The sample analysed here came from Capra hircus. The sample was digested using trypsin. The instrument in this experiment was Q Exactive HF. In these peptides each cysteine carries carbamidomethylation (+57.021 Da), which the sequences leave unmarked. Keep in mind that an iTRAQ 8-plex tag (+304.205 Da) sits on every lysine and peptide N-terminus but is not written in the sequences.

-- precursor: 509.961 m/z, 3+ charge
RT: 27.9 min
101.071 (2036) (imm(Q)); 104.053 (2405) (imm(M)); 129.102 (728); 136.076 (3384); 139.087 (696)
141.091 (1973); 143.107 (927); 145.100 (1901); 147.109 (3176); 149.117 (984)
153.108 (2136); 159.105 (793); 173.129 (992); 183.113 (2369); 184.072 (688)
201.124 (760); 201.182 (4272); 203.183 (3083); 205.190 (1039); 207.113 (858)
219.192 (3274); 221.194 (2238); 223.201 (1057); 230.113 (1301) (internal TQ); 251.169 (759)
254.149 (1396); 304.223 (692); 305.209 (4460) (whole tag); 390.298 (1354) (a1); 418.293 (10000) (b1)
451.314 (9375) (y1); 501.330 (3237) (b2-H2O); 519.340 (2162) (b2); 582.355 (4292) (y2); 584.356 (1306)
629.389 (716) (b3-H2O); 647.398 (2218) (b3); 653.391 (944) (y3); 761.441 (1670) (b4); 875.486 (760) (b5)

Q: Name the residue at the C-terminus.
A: Lysine (K).

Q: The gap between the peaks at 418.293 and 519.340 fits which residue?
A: Gap of 101.047 observed, consistent with residue mass 101.048 for threonine (T).

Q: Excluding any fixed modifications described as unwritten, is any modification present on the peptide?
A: No, none to report.

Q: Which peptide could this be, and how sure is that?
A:
1) ITQNNAMK (prob. 99%)

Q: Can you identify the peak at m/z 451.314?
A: At m/z 451.314 the ion is y1, which denotes the last residue (K), charge 1+.

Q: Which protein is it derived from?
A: U1 small nuclear ribonucleoprotein A (SNRPA, A0A452G973), residues 269 to 276.